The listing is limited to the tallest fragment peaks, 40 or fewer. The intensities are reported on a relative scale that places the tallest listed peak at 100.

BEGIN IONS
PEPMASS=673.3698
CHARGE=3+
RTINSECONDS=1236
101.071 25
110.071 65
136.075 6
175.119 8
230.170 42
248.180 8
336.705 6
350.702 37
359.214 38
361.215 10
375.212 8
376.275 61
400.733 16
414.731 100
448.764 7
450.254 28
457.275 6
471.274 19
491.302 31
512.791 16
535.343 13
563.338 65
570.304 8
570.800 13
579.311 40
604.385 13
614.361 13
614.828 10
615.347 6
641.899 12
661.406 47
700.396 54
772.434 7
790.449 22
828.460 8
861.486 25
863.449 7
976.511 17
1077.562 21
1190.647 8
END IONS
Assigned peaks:
  414.731 b5^2
  110.071 Imm-H
  563.338 b3
  376.275 y1
  700.396 b4
  661.406 y4
  230.170 intact tag
  579.311 b8^2
  350.702 b4^2
  491.302 y2
  450.254 b2
  101.071 Imm-Q
  861.486 y6
  790.449 y5
  1077.562 y8
  471.274 b6^2
  976.511 y7
  512.791 b7-H2O^2
  604.385 y3
  570.800 b8-NH3^2
  535.343 a3
  614.828 b9^2
  828.460 b5
  1190.647 y9
  570.304 b8-H2O^2
  772.434 y5-H2O
  136.075 Imm-Y
Interpretation: [+229.1629]-GYIHQLTDAEGLDK[+229.1629]
ID confidence: very high, 99%
PTMs: a TMT 6/10/11-plex tag on the N-terminus and a TMT 6/10/11-plex tag on K14 | Formula: C84[13C]8H146N20[15N]2O28 | Calculated monoisotopic mass: 2017.0886 Da | Intensity explained: 85% | Protein match: Tyrosine--tRNA ligase (tyrS, A0A3T1CIP8) | Location: 16-29 | Species: Qipengyuania flava

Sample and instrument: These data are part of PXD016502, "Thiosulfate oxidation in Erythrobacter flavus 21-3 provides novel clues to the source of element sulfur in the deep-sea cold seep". This sample is of Qipengyuania flava origin. Conditions of this sample: strain: 21-3; genome: CP032228; material: cells; genotype: wild type; medium: 2216E marine broth in artificial seawater. Protein cleavage by trypsin. The peptide ions were fragmented by HCD; the mass spectrometer was Q Exactive Plus.